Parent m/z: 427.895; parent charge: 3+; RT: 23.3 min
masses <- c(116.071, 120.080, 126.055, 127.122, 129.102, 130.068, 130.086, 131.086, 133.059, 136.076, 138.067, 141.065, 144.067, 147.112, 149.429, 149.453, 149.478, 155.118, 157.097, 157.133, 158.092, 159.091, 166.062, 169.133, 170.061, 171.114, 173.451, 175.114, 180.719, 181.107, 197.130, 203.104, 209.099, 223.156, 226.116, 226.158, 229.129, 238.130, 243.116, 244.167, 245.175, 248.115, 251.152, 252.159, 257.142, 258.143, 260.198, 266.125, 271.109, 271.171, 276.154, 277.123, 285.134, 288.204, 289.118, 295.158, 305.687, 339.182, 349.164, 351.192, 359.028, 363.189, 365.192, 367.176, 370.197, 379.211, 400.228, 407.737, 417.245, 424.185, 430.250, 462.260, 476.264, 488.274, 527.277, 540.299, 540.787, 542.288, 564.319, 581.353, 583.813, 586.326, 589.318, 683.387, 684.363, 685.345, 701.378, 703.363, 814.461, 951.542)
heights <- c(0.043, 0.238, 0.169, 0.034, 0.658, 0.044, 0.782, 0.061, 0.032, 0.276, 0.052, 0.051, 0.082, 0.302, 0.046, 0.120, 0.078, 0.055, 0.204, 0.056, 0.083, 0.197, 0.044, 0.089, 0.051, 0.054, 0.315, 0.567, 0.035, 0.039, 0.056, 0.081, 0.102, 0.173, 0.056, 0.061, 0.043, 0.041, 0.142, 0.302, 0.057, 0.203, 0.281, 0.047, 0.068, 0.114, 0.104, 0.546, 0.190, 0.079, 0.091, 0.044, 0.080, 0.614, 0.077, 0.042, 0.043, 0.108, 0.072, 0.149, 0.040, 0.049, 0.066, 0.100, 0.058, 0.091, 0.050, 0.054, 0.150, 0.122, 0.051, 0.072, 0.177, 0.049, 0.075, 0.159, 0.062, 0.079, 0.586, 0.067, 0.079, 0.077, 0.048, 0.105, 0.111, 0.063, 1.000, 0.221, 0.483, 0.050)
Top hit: TTGAHLHFEIR (99%)
PTMs: none
Intensity explained: 34%
Source protein: Peptidase, M23 family (HMPREF0397_0565, D5RBI0)
Location: 349-359
Organism: Fusobacterium nucleatum
Stretches of unproven order: G3-A4, I10-R11
Identified fragments: 288.20 y2; 417.25 y3; 564.32 y4; 701.38 y5; 351.19 y5++; 814.46 y6; 407.74 y6++; 476.26 y7++; 540.30 y9++; 203.10 b2; 158.09 y1-NH3; 266.13 internal GAH; 367.18 internal TGAH; 379.21 internal GAHL; 120.08 immonium F

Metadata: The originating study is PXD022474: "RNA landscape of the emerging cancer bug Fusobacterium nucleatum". Sample origin: Fusobacterium nucleatum subsp. nucleatum ATCC 23726. Experimental condition: strain: ATCC 23726. Peptides were generated by digestion with trypsin. Peptides were fragmented with HCD and the spectra were recorded on Orbitrap Fusion.